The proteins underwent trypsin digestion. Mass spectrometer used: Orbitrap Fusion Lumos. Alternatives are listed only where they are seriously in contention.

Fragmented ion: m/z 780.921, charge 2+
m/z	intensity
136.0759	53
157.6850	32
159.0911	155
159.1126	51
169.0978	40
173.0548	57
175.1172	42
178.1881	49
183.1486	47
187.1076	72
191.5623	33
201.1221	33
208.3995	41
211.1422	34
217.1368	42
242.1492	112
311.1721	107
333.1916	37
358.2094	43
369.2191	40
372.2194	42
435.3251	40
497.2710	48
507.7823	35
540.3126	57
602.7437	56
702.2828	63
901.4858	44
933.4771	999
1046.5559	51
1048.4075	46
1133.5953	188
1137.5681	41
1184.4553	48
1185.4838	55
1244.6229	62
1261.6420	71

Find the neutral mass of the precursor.
Evaluating 2 × (m/z − 1.00728) gives 1559.827 Da.

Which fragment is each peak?
159.1126 = a2, 169.0978 = b2-H2O, 175.1172 = y1, 183.1486 = internal IP-CO, 187.1076 = b2, 201.1221 = internal SI, 211.1422 = internal IP, 242.1492 = internal IQ, 333.1916 = y3, 358.2094 = internal PIF, 497.2710 = b5-H2O, 933.4771 = y8, 1046.5559 = y9, 1133.5953 = y10, 1244.6229 = y11-NH3, 1261.6420 = y11

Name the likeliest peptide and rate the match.
SVIQSIPIFNETGR
Posterior probability: 99%